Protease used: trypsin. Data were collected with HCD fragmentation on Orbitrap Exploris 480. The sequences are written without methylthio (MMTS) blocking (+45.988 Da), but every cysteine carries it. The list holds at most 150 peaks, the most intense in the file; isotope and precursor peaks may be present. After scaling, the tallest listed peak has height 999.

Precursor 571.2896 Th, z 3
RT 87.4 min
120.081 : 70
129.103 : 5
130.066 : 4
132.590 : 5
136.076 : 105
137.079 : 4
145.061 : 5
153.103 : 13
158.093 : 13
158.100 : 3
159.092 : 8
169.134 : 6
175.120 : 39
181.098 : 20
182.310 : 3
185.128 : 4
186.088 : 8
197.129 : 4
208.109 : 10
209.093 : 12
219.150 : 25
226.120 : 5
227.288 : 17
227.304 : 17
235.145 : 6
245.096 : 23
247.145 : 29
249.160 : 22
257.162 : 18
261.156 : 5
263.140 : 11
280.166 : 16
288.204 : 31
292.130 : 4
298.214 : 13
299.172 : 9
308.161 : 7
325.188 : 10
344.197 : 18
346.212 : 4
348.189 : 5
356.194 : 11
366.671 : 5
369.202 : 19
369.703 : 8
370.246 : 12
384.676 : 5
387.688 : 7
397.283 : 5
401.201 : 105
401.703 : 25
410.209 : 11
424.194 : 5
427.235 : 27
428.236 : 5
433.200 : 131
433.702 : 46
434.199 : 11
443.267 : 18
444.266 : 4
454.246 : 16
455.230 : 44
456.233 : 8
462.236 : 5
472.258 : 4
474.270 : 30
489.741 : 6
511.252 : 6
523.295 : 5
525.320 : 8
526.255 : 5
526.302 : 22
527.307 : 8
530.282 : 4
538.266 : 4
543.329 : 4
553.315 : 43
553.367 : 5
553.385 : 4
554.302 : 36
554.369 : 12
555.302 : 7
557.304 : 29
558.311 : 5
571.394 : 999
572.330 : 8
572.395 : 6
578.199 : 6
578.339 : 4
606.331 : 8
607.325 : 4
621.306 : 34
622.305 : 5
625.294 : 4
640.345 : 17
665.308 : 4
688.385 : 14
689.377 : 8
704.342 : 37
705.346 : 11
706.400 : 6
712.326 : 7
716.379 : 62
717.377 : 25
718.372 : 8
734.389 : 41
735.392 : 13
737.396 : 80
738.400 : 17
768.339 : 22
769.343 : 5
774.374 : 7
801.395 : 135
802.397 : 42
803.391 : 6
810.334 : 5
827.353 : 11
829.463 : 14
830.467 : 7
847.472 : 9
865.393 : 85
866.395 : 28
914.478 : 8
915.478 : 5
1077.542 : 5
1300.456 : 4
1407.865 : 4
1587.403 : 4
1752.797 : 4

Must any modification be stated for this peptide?
Yes, it carries oxidation on M9 and oxidation on M10.

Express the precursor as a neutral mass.
1710.847 Da; that is (m/z − 1.00728) times 3.

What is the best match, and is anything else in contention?
QPVFVYIPM(ox)M(ox)GELR (confidence 99%)

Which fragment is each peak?
- 175.120: y1 +R
- 288.204: y2 +L
- 474.270: y4 +GE
- 621.306: y5 +M(ox)
- 768.339: y6 +M(ox)
- 384.676: y6^2
- 865.393: y7 +P
- 433.200: y7^2
- 489.741: y8^2 +I
- 226.120: b2 +QP
- 325.188: b3 +V
- 472.258: b4 +F
- 734.389: b6 +VY
- 847.472: b7 +I
- 158.093: y1-NH3
- 557.304: y5-CH4SO
- 704.342: y6-CH4SO
- 801.395: y7-CH4SO
- 401.201: y7-CH4SO^2
- 424.194: y7-H2O^2
- 914.478: y8-CH4SO
- 1077.542: y9-CH4SO
- 208.109: b2-H2O
- 209.093: b2-NH3
- 308.161: b3-NH3
- 454.246: b4-H2O
- 455.230: b4-NH3
- 553.315: b5-H2O
- 554.302: b5-NH3
- 716.379: b6-H2O
- 829.463: b7-H2O
- 706.400: a6
- 169.134: internal-PV-CO
- 197.129: internal-PV
- 219.150: internal-VF-CO
- 235.145: internal-VY-CO
- 245.096: internal-PM(ox)
- 247.145: internal-VF
- 263.140: internal-VY
- 344.197: internal-PVF
- 346.212: internal-VFV
- 410.209: internal-FVY
- 443.267: internal-PVFV
- 523.295: internal-FVYI
- 578.199: internal-PM(ox)M(ox)GE
- 606.331: internal-PVFVY
- 120.081: Imm-F
- 136.076: Imm-Y
- 137.079: Imm-Y 13C
- 401.703: y7-CH4SO^2 13C
- 433.702: y7^2 13C
- 434.199: y7^2 13C2
- 444.266: internal-PVFV 13C
- 456.233: b4-NH3 13C
- 555.302: b5-NH3 13C
- 558.311: y5-CH4SO 13C
- 622.305: y5 13C
- 705.346: y6-CH4SO 13C
- 717.377: b6-H2O 13C
- 735.392: b6 13C
- 769.343: y6 13C
- 802.397: y7-CH4SO 13C
- 830.467: b7-H2O 13C
- 866.395: y7 13C
- 915.478: y8-CH4SO 13C

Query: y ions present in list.
y1, y2, y4, y5, y6, y7 and y8.

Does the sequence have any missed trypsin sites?
The peptide contains none.

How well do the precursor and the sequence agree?
Since the calculated m/z is 571.2897, the error works out to -0.2 ppm.

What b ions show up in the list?
b2, b3, b4, b6 and b7.